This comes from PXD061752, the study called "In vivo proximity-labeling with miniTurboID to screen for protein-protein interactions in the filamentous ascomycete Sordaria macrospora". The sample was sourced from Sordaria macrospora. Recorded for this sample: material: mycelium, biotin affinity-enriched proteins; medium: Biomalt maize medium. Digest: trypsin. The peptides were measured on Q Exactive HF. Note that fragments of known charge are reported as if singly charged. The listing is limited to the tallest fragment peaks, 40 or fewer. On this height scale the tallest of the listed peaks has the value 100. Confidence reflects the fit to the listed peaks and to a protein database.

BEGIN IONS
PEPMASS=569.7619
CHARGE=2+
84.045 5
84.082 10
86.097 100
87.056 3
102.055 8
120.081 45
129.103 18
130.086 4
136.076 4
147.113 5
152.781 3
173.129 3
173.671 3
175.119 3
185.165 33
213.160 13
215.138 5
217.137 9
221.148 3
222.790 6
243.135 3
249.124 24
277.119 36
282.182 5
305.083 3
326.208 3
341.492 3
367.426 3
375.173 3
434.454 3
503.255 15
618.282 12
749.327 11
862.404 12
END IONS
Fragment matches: y1 = 175.12 | y5 = 503.26 | y6 = 618.28 | y7 = 749.33 | y7^2+ = 375.17 | y8 = 862.40 | b2 = 277.12 | a2 = 249.12 | int. EI-CO = 215.14 | int. EI = 243.14 | Imm-E-H2O = 84.05 | Imm-L/I = 86.10 | Imm-E = 102.06 | Imm-F = 120.08
Call: FEIMDGSPSR (confidence 0.99)
PTMs: none | Mass error: -2.8 ppm | Share of listed intensity explained: 68% | From protein: Vacuolar protein sorting-associated protein 26 (SMACR_04275, A0A8S9A579) | Position in protein: 229-238 | Organism: Sordaria macrospora